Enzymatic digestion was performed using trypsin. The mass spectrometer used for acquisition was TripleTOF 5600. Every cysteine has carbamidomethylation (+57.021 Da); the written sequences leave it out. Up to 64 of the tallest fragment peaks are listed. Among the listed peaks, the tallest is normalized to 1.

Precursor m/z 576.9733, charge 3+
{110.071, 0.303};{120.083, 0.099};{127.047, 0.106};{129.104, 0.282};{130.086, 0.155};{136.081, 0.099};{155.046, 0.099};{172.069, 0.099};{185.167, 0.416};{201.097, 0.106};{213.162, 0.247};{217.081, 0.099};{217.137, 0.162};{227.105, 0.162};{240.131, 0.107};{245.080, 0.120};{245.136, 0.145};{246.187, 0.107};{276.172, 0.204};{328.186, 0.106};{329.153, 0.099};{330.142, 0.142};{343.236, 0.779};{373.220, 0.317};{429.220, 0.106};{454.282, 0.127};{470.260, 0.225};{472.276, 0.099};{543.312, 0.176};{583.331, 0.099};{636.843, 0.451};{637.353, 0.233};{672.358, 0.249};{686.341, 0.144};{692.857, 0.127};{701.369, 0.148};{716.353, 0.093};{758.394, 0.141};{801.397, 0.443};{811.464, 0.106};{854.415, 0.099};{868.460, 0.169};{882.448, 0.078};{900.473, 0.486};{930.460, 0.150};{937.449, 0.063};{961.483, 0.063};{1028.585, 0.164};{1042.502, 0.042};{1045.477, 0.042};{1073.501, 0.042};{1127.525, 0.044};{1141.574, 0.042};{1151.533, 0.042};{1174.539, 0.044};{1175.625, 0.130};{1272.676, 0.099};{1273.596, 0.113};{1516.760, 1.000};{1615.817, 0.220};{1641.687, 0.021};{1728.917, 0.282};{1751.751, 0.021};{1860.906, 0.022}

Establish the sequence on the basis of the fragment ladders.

The uncharged mass of the precursor at m/z 576.9733 (3+) is 1727.898 Da.

y series, C-terminal residue first, counted from water plus a proton (19.018):
y? 343.236: +324.218 = a gap of unknown composition
y? 472.276: +129.040 = E
y? 543.312: +71.036 = A
y? 672.358: +129.046 = E
y? 801.397: +129.039 = E
y? 900.473: +99.076 = V
y? 1175.625: +275.152 = a gap that could be F + K
y? 1272.676: +97.051 = P
y? 1516.760: +244.084 = a gap that could be D + E, or M(+15.99) + P
y? 1615.817: +99.057 = V
How far from the last y ion to MH+? 113.09 = L/I

b ladder from the N-terminus, baseline proton = 1.007:
b2 213.162: +212.155 = a gap that could be L/I + V
b3 328.186: +115.024 = D

Across the two ladders, b 328.186 to the complement of y 1272.676: 129.05 = E

Combined: LVDEP[gap 275.152]VEEAE[gap 324.218]. These steps give only the mass of each gap. Any L could be I.

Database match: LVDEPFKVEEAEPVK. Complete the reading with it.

275.152 = FK (calculated 275.163)
324.218 = PVK (calculated 324.216)
Calculated mass 1727.898 Da; observed 1727.898 Da.

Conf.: near certain
Labelled peaks: 343.236 is y3 | 472.276 is y4 | 543.312 is y5 | 672.358 is y6 | 801.397 is y7 | 900.473 is y8 | 1175.625 is y10 | 1272.676 is y11 | 636.843 is y11++ | 701.369 is y12++ | 1516.760 is y13 | 1615.817 is y14 | 213.162 is b2 | 328.186 is b3 | 130.086 is y1-NH3 | 882.448 is y8-H2O | 692.857 is y12-NH3++ | 185.167 is a2 | 276.172 is int(FK) | 120.083 is F immonium